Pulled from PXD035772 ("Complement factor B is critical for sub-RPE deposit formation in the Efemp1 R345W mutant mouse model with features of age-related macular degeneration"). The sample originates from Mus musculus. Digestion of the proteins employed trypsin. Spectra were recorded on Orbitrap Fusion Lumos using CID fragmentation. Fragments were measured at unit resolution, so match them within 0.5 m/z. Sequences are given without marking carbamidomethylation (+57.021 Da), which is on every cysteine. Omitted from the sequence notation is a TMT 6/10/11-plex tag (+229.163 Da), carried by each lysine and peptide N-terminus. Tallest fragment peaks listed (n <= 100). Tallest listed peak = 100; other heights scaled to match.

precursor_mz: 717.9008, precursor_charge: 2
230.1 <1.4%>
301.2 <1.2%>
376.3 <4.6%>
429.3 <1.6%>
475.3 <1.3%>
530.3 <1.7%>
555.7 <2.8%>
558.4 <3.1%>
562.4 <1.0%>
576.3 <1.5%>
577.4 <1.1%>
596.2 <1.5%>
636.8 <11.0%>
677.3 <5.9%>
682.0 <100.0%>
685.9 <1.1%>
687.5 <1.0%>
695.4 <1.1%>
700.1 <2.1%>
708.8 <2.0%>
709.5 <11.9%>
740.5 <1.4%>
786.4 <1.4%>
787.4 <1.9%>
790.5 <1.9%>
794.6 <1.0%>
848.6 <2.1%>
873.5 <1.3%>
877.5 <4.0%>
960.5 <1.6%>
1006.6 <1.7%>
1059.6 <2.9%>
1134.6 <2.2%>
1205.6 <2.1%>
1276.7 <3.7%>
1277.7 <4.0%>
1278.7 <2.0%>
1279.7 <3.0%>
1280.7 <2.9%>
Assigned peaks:
y1	376.3
b2	429.3
y2	475.3
a3	530.3
b3	558.4
y3	562.4
precursor-H2O^2	708.8
b6	873.5
y6	877.5
b7	960.5
b8	1059.6
y8	1134.6
First choice: AQESNNSVK
Confidence in the match: near certain, 99%
Next best: none in contention
Mods: only the fixed ones
Calculated monoisotopic mass: 1433.7880 Da
Error: -0.7 ppm
Matched intensity: 14%
Protein match: Activating signal cointegrator 1 (Trip4, Q9QXN3)
Protein positions: 136-144
Observed mass: 1433.787 Da